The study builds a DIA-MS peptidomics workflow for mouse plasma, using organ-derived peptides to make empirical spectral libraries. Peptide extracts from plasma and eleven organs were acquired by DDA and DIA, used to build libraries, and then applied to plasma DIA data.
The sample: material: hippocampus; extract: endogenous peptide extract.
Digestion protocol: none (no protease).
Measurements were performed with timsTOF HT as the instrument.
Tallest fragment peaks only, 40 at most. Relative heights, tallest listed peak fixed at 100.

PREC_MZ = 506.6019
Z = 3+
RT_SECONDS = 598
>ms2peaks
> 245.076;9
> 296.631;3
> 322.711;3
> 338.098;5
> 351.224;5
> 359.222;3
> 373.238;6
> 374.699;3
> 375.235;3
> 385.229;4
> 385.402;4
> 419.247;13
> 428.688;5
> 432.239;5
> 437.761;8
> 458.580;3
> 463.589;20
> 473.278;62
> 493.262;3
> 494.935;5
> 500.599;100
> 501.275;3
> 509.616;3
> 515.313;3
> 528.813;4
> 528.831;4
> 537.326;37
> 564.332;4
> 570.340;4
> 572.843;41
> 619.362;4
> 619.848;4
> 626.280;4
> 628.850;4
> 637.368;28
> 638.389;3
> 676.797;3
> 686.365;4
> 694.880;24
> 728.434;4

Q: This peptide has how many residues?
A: Length: 13 residues.

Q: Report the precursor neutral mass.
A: Result 1516.784 Da; calc: (m/z − 1.00728) × 3.

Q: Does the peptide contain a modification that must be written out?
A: None to report.

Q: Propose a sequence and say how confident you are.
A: EDEAKAETIRSLR
Probability: 99%

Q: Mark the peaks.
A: b2 at 245.076, y5++ at 322.711, y6++ at 373.238, y3 at 375.235, b8-H2O++ at 428.688, y7++ at 437.761, y12+++ at 463.589, y8++ at 473.278, p-H2O+++ at 500.599, y9-NH3++ at 528.813, y9++ at 537.326, y10-NH3++ at 564.332, y10++ at 572.843, b6-H2O at 626.280, y11-NH3++ at 628.850, y11++ at 637.368, y12-NH3++ at 686.365, y12++ at 694.880, y6-NH3 at 728.434